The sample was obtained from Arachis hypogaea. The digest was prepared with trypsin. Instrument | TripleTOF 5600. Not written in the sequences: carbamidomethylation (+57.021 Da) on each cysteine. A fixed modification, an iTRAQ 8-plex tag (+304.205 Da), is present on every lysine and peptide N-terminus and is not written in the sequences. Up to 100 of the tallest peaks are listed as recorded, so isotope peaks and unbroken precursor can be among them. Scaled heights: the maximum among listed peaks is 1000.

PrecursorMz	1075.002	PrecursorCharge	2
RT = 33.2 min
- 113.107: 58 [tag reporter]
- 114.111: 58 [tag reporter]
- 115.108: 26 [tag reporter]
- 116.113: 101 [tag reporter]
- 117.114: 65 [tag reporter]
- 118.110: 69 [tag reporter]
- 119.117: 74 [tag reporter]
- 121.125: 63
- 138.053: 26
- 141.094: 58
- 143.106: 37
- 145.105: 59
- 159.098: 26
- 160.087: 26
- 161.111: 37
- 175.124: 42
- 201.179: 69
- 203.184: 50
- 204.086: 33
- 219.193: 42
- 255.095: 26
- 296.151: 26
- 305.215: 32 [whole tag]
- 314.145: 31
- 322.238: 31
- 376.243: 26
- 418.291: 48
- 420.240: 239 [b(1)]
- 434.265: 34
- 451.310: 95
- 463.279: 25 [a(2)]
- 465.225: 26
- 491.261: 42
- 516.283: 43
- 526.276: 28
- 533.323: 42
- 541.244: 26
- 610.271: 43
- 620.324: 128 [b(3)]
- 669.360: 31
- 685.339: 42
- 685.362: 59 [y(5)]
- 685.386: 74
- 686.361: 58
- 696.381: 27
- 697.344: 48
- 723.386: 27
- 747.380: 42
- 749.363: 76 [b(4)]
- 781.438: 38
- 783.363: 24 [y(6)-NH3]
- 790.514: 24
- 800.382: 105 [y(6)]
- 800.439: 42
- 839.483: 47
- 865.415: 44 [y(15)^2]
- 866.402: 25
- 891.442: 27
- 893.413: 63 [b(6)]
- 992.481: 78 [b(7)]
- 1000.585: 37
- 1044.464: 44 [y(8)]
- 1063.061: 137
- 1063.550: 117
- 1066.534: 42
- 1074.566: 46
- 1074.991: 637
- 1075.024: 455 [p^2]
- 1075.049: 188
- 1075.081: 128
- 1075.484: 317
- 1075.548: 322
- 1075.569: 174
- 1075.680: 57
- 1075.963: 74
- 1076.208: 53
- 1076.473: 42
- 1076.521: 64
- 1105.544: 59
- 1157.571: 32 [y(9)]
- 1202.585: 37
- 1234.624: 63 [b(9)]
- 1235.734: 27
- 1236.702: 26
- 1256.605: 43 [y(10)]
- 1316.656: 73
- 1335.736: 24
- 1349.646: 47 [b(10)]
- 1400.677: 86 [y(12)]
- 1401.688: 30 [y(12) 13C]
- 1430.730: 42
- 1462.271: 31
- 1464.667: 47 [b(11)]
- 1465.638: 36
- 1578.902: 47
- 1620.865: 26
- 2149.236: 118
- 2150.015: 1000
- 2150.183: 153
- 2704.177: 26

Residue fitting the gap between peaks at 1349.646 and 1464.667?
That is a gap of 115.021, so it matches aspartate (D) (residue mass 115.027).

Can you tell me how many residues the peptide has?
Length: 16 residues.

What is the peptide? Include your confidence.
1. DAEEGSVLEDDYFLSR (99%)

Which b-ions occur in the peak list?
b1, b3, b4, b6, b7, b9, b10 and b11.

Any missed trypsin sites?
Missed sites: 0.

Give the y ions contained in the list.
y5, y6, y8, y9, y10, y12 and y15.

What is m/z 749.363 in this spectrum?
m/z 749.363 is assigned as b(4), that is, the first 4 residues (DAEE), charge 1+.